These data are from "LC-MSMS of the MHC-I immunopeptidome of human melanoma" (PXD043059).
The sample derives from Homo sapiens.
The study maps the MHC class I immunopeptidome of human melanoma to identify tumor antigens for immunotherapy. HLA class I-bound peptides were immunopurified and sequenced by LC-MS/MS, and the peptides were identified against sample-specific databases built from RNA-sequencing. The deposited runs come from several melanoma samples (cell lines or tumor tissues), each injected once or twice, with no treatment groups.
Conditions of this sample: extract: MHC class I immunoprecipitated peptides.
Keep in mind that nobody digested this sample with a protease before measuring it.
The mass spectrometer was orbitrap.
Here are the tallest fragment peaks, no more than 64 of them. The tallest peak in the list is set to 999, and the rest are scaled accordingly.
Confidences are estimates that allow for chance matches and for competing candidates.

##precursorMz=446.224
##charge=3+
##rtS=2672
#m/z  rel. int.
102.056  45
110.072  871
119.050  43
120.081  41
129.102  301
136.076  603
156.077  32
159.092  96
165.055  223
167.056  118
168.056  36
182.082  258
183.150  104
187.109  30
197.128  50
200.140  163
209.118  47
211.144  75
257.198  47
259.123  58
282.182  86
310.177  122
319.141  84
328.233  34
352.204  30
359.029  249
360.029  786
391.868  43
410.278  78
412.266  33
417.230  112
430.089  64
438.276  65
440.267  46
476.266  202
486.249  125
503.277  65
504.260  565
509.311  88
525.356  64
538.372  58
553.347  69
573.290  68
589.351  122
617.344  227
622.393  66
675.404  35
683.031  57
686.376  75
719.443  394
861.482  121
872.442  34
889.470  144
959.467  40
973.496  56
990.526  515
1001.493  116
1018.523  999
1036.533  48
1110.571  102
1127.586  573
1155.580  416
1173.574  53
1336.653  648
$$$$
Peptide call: RYRNLWEHY
P(correct): 99%
Mods: none
Molecular formula: C62H85N19O15
Theoretical neutral mass: 1335.6473 Da
Explained intensity: 48%
Cleavages seen: 3 of 8
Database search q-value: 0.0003
Source protein: ADP-ribosylation factor-like protein 6 (ARL6, Q9H0F7)
Taxon: Homo sapiens
Residues the ladder does not order: R1-L5, W6-E7
Peak identities: 1018.523 -> b_7, 110.072 -> immonium H, 1336.653 -> precursor, 136.076 -> immonium Y, 1127.586 -> a_8, 990.526 -> a_7, 1155.580 -> b_8, 182.082 -> y_1, 1001.493 -> b_7-NH3, 159.092 -> immonium W, 319.141 -> y_2, 686.376 -> b_5-NH3, 573.290 -> b_4-NH3, 102.056 -> immonium E, 352.204 -> b_5^2
Likely interfering peptide: RLM[Oxidation]SLPIAKKY/3 at m/z 445.93, with 310.177 -> y_2, 417.230 -> b_3, 504.260 -> b_4, 509.311 -> y_4, 617.344 -> b_5, 622.393 -> y_5, 719.443 -> y_6